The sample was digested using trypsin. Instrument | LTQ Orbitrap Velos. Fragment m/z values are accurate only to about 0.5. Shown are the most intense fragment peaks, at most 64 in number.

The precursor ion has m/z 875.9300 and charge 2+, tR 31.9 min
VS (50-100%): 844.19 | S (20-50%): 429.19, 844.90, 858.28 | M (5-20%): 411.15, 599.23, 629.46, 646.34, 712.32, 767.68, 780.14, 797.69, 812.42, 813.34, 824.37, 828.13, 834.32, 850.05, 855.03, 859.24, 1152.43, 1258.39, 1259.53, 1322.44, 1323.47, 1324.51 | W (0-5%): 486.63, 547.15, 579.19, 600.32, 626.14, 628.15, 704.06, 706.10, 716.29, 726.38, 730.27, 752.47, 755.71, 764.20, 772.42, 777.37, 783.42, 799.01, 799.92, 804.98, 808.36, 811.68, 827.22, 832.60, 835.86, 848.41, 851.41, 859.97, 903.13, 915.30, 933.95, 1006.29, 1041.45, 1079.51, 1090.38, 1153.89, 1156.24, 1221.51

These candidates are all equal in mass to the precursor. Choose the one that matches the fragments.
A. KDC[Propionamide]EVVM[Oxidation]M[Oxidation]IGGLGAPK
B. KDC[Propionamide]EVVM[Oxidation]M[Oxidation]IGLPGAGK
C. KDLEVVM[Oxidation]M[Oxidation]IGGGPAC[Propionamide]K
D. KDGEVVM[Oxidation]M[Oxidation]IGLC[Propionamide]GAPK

B: KDC[Propionamide]EVVM[Oxidation]M[Oxidation]IGLPGAGK. Series b and y, matched ions: 8 for A, 10 for B, 3 for C and 4 for D.

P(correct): 99%
Explained peaks: {"411.15": "y5-H2O", "429.19": "y5", "547.15": "b4", "599.23": "y7", "600.32": "y7 isotope", "628.15": "b5-H2O", "646.34": "b5", "712.32": "y8", "1152.43": "b9", "1322.44": "b11"}